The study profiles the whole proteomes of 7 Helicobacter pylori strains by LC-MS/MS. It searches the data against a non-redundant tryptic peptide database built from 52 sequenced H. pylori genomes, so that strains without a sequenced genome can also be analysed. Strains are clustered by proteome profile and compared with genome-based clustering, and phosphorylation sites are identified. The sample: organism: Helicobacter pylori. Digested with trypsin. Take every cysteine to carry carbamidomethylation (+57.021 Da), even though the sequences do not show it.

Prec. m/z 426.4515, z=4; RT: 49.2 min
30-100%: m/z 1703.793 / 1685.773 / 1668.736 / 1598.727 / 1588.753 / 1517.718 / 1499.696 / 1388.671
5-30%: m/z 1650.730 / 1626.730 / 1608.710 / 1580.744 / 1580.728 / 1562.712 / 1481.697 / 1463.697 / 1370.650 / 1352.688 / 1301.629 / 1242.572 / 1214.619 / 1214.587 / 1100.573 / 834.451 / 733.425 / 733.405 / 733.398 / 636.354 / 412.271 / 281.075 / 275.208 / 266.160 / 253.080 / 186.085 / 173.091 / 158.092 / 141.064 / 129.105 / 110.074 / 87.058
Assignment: NAESSNHETPSHHKK, almost certain, 99%
Modified residues: none; Elemental formula: C69H107N25O26; Theoretical neutral mass: 1701.7819 Da; Explained intensity: 52%; Backbone bonds with an ion: 11 of 14; Source protein: Ribonuclease J (rnj, A0AAE5NZL3); Precursor neutral mass: 1701.777 Da
Identified fragments: 275.21 is y2, 412.27 is y3, 636.35 is y5, 733.41 is y6, 834.45 is y7, 1100.57 is y9, 1214.59 is y10, 1301.63 is y11, 1388.67 is y12, 1517.72 is y13, 1588.75 is y14, 186.09 is b2, 1370.65 is y12-H2O, 1499.70 is y13-H2O, 158.09 is a2, 266.16 is int HK, 110.07 is imm. H